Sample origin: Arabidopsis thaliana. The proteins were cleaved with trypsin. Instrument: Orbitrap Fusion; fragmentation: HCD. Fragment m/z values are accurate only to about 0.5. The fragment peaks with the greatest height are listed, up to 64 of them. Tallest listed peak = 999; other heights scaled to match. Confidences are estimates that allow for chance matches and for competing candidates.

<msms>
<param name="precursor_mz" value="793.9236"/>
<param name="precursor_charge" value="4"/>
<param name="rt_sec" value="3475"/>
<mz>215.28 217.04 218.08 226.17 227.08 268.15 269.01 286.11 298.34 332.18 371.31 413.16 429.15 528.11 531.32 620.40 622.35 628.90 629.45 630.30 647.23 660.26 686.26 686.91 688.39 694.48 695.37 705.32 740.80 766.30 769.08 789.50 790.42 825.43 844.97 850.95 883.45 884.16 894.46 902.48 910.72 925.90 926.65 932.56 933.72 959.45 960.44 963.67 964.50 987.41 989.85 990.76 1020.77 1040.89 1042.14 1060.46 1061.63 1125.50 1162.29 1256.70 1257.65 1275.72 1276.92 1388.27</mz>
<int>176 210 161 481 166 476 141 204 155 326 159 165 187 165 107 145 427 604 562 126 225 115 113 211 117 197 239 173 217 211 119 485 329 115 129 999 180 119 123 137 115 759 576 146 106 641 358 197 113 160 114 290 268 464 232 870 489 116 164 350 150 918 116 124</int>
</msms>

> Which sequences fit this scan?
LTAIPKPEGSVTDVDLKDVNRDSVEYLAK
Reliability: secure, 99%

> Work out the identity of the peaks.
215.28 b2
268.15 b3-H2O
286.11 b3
371.31 a4
622.35 y16^3
789.50 p-H2O^4
825.43 y14^2
883.45 y15^2 or b17^2
925.90 y25^3
932.56 y16^2
989.85 y17^2 or b19^2
1020.77 y28^3
1040.89 y18^2
1162.29 y21^2

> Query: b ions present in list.
b2 and b3.

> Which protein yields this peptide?
Probable desiccation-related protein LEA14 (LEA14, O03983), residues 16 to 44.

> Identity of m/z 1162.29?
Identity of m/z 1162.29: y21^2 - the last 21 residues (GSVTDVDLKDVNRDSVEYLAK), charge 2+.